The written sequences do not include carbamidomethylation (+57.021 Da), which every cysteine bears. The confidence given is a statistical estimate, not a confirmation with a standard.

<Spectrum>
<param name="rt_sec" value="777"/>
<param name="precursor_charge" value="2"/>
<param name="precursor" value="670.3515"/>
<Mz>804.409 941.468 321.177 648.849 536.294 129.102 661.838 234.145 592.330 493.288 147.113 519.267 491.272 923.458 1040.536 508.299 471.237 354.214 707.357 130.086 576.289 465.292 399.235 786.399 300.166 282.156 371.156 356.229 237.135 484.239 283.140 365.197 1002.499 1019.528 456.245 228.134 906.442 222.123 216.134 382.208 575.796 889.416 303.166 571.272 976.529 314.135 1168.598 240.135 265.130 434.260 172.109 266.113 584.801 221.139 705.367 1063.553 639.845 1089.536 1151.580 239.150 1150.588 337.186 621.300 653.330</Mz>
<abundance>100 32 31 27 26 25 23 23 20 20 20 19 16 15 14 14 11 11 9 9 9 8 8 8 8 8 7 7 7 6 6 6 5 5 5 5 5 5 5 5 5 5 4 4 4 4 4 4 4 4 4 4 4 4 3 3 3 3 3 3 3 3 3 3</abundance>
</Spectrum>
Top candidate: [+43.0058]-KQVHPDTGISSK
Confidence in the match: secure
Competing matches: none
Monoisotopic mass: 1338.6892 Da
Backbone bonds with an ion: 10 of 11
Observed mass: 1338.688 Da
Fragment assignments: 804.409 (y8) | 941.468 (y9) | 321.177 (y3) | 536.294 (b4) | 129.102 (y1-H2O) | 661.838 (precursor-NH3²⁺) | 234.145 (y2) | 592.330 (y6) | 147.113 (y1) | 519.267 (b4-NH3) | 923.458 (y9-H2O) | 1040.536 (y10) | 508.299 (a4) | 471.237 (y9²⁺) | 707.357 (y7) | 130.086 (y1-NH3) | 576.289 (y11-NH3²⁺) | 399.235 (b3) | 786.399 (y8-H2O) | 300.166 (b2) | 282.156 (b2-H2O) | 371.156 (PDTG internal) | 237.135 (VH internal) | 484.239 (PDTGI internal) | 283.140 (b2-NH3) | 1002.499 (b9-NH3) | 1019.528 (b9) | 228.134 (QV internal) | 906.442 (b8) | 216.134 (y2-H2O) | 382.208 (b3-NH3) | 575.796 (y11-H2O²⁺) | 889.416 (b8-NH3) | 303.166 (y3-H2O) | 571.272 (PDTGIS internal) | 314.135 (PDT internal) | 1168.598 (y11) | 434.260 (y4) | 172.109 (b1) | 584.801 (y11²⁺) | 1089.536 (b10-NH3) | 1150.588 (y11-H2O)

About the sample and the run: The sample derives from Homo sapiens. Peptides were fragmented with HCD.